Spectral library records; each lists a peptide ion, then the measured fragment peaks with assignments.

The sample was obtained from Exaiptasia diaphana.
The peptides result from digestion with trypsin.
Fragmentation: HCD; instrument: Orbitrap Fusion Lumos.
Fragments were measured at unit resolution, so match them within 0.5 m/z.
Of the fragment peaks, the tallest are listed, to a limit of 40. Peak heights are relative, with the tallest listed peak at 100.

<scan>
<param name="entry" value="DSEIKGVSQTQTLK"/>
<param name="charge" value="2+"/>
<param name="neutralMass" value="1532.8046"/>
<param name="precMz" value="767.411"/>
<mz>129.09 130.06 147.12 175.05 203.01 242.12 260.12 314.08 332.03 332.92 361.16 442.18 445.09 545.46 562.12 573.27 602.05 630.25 657.16 667.04 675.18 701.30 709.96 718.31 729.27 746.25 749.27 758.53 805.33 806.32 817.39 904.40 943.36 944.42 945.36 961.43 962.42 1046.39 1089.48 1090.51</mz>
<y>47 10 18 9 10 16 9 42 53 11 10 8 11 39 8 8 21 14 8 9 9 14 16 9 15 17 13 28 34 12 21 12 15 13 14 100 49 14 45 23</y>
<annotation>"y1-H2O" "" "y1" "a2" "b2" "y2-H2O" "y2" "b3-H2O" "b3" "" "y3" "" "b4" "y10^2" "" "b5 or y5-NH3" "y11^2" "b6" "" "" "" "y6-NH3 or a7" "y13^2" "y6" "b7" "" "" "p-H2O^2" "y7" "y7 M+1" "" "y8" "y9-H2O" "" "" "y9" "y9 M+1" "" "y10" "y10 M+1"</annotation>
</scan>
Match confidence: 0.99

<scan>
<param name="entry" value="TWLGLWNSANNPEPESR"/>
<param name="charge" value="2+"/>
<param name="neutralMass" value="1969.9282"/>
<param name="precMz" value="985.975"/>
<mz>129.11 130.08 159.08 175.09 187.08 244.20 260.10 262.11 288.10 300.10 357.17 414.21 440.22 458.16 471.14 488.19 489.16 543.26 553.26 571.28 617.13 714.23 715.21 804.32 828.25 905.40 921.25 942.33 943.26 1013.33 1014.28 1052.43 1100.34 1101.32 1129.47 1197.37 1214.34 1215.39 1400.46 1401.47</mz>
<y>24 18 41 22 22 21 56 31 86 18 17 18 19 28 21 94 19 17 17 17 18 100 28 19 38 21 32 41 20 34 18 21 57 36 17 17 72 35 36 26</y>
<annotation>"" "" "Imm-W" "y1" "" "" "a2" "y2" "b2" "" "" "" "b4-H2O" "b4" "y4-NH3" "y4" "y4 M+1" "a5" "b5-H2O" "b5" "y5" "y6" "y6 M+1" "" "y7" "" "" "y8" "y8 M+1" "y9" "y9 M+1" "" "y10" "y10 M+1" "" "y11-NH3" "y11" "y11 M+1" "y12" "y12 M+1"</annotation>
</scan>
Match confidence: 0.99

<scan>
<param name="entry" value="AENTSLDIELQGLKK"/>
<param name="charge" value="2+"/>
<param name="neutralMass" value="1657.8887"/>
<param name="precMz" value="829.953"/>
<mz>120.01 129.13 130.08 136.02 143.10 147.08 173.11 185.10 201.11 216.10 244.11 258.06 275.16 316.13 367.18 445.23 514.23 641.32 664.35 686.37 729.96 737.42 752.35 773.10 811.42 812.34 815.46 820.56 821.45 838.21 928.46 929.41 1043.45 1044.46 1156.51 1157.54 1225.52 1226.52 1243.55 1244.58</mz>
<y>74 97 36 49 37 49 41 73 51 39 37 38 36 36 39 49 34 36 39 40 39 51 48 39 43 37 44 42 50 35 49 34 100 61 58 52 51 35 63 35</y>
<annotation>"" "" "" "" "" "y1" "a2" "" "b2" "" "" "" "y2" "" "" "y4" "" "" "" "y6" "y13^2" "" "" "" "" "" "y7" "" "" "" "y8" "y8 M+1" "y9" "y9 M+1" "y10" "y10 M+1" "" "" "y11" "y11 M+1"</annotation>
</scan>
Match confidence: 0.99

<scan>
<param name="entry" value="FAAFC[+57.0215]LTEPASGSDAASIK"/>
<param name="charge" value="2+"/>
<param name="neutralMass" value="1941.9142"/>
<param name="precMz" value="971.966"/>
<mz>120.07 129.14 130.12 159.08 186.03 219.07 232.12 240.09 257.14 268.07 280.08 290.10 308.11 347.20 357.16 379.15 409.21 418.22 489.19 494.17 515.18 657.28 726.29 746.35 748.26 781.30 835.32 922.41 931.11 1003.41 1004.37 1005.38 1114.44 1132.43 1133.41 1233.43 1234.41 1337.52 1338.51 1346.50</mz>
<y>17 15 9 17 11 25 14 12 11 11 10 29 18 10 10 12 9 11 15 13 9 9 10 10 11 9 14 9 11 100 50 16 11 22 12 26 14 16 12 9</y>
<annotation>"" "" "" "" "" "b2" "" "" "" "" "" "b3" "" "y3" "" "" "a4 or y9-H2O^2" "y4" "y5" "" "" "" "" "" "y8" "" "y9" "b8-H2O" "" "y11" "y11 M+1" "" "y12-H2O" "y12" "y12 M+1" "y13" "y13 M+1" "" "" "y14"</annotation>
</scan>
Match confidence: 0.99

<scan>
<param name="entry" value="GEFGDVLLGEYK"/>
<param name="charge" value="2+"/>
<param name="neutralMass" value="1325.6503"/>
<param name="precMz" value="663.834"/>
<mz>120.06 129.10 130.10 136.02 143.07 147.04 159.05 175.02 187.08 201.12 242.16 244.05 270.06 279.02 298.11 310.11 311.12 423.19 461.19 494.22 496.23 605.33 609.23 622.19 635.22 646.22 687.41 722.28 723.30 733.28 750.36 821.29 865.32 866.29 903.23 936.37 993.33 994.35 1057.37 1058.41</mz>
<y>50 52 30 100 13 27 40 13 36 14 41 14 24 12 17 48 14 17 13 15 20 13 20 17 15 13 13 22 12 15 17 12 38 26 14 13 27 17 27 15</y>
<annotation>"Imm-F" "y1-H2O" "" "Imm-Y" "" "y1" "a2" "" "b2" "" "" "" "" "" "" "y2" "" "" "" "" "y4" "b6" "y5" "" "y11^2" "" "" "y6" "y6 M+1" "" "" "y7" "" "" "" "y8" "y9" "y9 M+1" "" ""</annotation>
</scan>
Match confidence: 0.99